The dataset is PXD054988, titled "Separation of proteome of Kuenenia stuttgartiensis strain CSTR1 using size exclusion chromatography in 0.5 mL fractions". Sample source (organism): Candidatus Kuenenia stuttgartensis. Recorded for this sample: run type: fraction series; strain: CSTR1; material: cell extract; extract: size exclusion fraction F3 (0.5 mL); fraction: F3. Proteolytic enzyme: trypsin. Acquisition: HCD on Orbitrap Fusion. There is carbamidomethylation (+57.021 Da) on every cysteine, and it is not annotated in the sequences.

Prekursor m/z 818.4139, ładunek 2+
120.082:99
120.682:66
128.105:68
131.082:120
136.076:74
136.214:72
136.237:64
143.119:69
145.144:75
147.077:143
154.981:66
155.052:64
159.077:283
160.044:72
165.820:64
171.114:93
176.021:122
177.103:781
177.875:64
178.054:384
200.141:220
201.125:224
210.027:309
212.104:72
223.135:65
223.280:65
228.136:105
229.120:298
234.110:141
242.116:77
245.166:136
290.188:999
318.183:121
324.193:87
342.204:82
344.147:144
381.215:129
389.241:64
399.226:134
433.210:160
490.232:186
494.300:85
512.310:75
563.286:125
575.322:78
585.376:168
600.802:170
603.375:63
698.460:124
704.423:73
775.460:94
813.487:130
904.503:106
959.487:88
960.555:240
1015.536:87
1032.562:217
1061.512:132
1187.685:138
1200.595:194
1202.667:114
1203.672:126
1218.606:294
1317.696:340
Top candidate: EVIGLQDGFTTGLASAG (confident, 99%)
Formula: C71H114N18O26
Protein: S-layer protein (KsCSTR_09970, A0A6G7GLF5)
Position in protein: 234-250
Measured neutral mass: 1634.813 Da
Peak annotations:
- imm. F, 120.082
- y(2), 147.077
- a(2), 201.125
- b(2), 229.120
- y(3), 234.110
- b(3)-H2O, 324.193
- b(3), 342.204
- b(4)-H2O, 381.215
- b(4), 399.226
- b(5)-H2O, 494.300
- b(5), 512.310
- b(9), 959.487
- b(12)-H2O, 1200.595
- b(12), 1218.606